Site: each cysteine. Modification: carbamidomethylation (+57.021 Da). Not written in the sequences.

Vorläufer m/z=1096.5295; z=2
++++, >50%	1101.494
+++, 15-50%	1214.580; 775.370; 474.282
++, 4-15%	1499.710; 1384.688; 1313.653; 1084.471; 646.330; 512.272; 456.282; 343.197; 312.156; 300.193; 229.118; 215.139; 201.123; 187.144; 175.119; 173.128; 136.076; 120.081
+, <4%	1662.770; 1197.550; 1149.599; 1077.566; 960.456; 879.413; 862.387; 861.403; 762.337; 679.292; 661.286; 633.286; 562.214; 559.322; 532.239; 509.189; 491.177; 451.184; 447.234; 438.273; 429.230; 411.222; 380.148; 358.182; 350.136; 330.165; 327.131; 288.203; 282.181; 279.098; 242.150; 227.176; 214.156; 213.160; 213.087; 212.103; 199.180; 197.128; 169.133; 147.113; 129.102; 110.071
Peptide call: SLVETYDAVIPNDEGDWLR
Estimated confidence: very strong, 99%
Precursor error: +0.5 ppm
Bond coverage: 14 of 18
Residues whose order the peaks leave open: S1-L2, P11-D13, G15-D16
Interpreted peaks: y9 at 1101.494, y10 at 1214.580, y3 at 474.282, y6 at 775.370, b2 at 201.123, y11 at 1313.653, y1 at 175.119, y12 at 1384.688, y13 at 1499.710, a2 at 173.128, y5 at 646.330, b3 at 300.193, Imm-Y at 136.076, int. VE at 229.118, int. VET-18 at 312.156, b5-18 at 512.272, y9-17 at 1084.471, y14 at 1662.770, int. VET at 330.165, b8 at 879.413, b4 at 429.230, b3-18 at 282.181, y2 at 288.203, int. YDA at 350.136, b4-18 at 411.222, b8-18 at 861.403, int. YD at 279.098, int. LV at 213.160, int. TYDA at 451.184, int. TYD at 380.148, int. ETYD at 509.189, int. PN at 212.103, int. PND at 327.131, y10-17 at 1197.550

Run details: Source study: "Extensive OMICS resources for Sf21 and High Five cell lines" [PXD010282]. Species listed for the study: Spodoptera frugiperda and Trichoplusia ni. Recorded for this sample: strain: Sf21; material: cells; extract: tryptic peptides, high pH reversed-phase prefractionated; method: MaxQuant Andromeda peak list, HCD FTMS. Protein digestion was performed with trypsin. Fragment m/z values are singly charged equivalents where a charge could be assigned, and as recorded otherwise.